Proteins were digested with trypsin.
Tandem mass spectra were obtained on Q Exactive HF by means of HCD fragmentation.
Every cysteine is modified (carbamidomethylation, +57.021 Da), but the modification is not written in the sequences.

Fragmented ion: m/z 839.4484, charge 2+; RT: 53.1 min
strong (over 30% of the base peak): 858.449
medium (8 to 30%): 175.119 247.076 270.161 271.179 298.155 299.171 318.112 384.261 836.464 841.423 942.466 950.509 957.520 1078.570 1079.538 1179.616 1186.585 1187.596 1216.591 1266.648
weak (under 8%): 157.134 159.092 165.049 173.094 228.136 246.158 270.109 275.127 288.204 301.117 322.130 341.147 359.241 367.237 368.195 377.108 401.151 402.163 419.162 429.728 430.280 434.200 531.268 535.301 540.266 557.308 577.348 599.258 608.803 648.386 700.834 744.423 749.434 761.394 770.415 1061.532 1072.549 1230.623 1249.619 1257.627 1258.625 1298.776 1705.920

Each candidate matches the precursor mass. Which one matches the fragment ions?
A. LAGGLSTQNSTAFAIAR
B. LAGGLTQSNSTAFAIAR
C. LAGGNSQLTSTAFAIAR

Choice A, LAGGLSTQNSTAFAIAR.

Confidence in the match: confident, 99%
Assignments: 157.134 -> a2, 175.119 -> y1, 228.136 -> internal GGL, 246.158 -> y2, 271.179 -> a4, 299.171 -> b4, 359.241 -> y3, 430.280 -> y4, 531.268 -> y10-NH3 2+, 577.348 -> y5, 648.386 -> y6, 749.434 -> y7, 836.464 -> y8, 950.509 -> y9, 1061.532 -> y10-NH3, 1078.570 -> y10, 1179.616 -> y11, 1230.623 -> b13-H2O, 1249.619 -> y12-NH3, 1266.648 -> y12
Likely also present: MDATANDVPPEFNVR, 2+, precursor 838.39. Ions: 247.076 -> b2, 318.112 -> b3, 419.162 -> b4, 535.301 -> y4, 761.394 -> y6, 858.449 -> y7, 957.520 -> y8, 1072.549 -> y9, 1186.585 -> y10, 1257.627 -> y11